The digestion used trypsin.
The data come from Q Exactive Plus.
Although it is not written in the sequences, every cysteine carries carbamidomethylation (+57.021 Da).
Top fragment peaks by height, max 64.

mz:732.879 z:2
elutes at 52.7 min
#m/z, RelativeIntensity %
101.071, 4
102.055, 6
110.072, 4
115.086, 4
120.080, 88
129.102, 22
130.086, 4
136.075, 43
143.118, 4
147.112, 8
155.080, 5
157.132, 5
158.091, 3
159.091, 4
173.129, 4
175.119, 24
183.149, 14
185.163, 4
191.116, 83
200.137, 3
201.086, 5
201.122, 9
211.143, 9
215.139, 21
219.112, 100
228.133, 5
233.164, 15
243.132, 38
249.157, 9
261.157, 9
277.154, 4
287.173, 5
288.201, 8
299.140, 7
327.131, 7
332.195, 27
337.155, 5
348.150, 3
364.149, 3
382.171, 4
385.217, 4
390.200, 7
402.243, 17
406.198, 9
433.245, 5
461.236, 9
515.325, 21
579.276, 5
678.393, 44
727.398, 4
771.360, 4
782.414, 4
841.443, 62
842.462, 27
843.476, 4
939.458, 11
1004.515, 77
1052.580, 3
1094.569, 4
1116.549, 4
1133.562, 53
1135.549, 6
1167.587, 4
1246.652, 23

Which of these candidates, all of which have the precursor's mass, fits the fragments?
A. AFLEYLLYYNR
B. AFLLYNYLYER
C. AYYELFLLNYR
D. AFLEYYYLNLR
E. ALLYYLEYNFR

Final answer: D, AFLEYYYLNLR. Count the b and y ions that match: 8 for A, 5 for B, 2 for C, 12 for D and 1 for E.

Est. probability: 0.99
Peaks accounted for: E immonium at 102.055 | F immonium at 120.080 | Y immonium at 136.075 | y1-NH3+ at 158.091 | y1+ at 175.119 | a2+ at 191.116 | int LN-CO at 200.137 | int LE-CO at 215.139 | b2+ at 219.112 | int LN at 228.133 | int FL-CO at 233.164 | int LE at 243.132 | int YL-CO at 249.157 | int FL at 261.157 | int YL at 277.154 | y2+ at 288.201 | int YY-CO at 299.140 | int YY at 327.131 | b3+ at 332.195 | y3-NH3+ at 385.217 | int FLE at 390.200 | y3+ at 402.243 | int LEY at 406.198 | a4+ at 433.245 | b4+ at 461.236 | y4+ at 515.325 | y5+ at 678.393 | y6+ at 841.443 | y7+ at 1004.515 | y8+ at 1133.562 | y9+ at 1246.652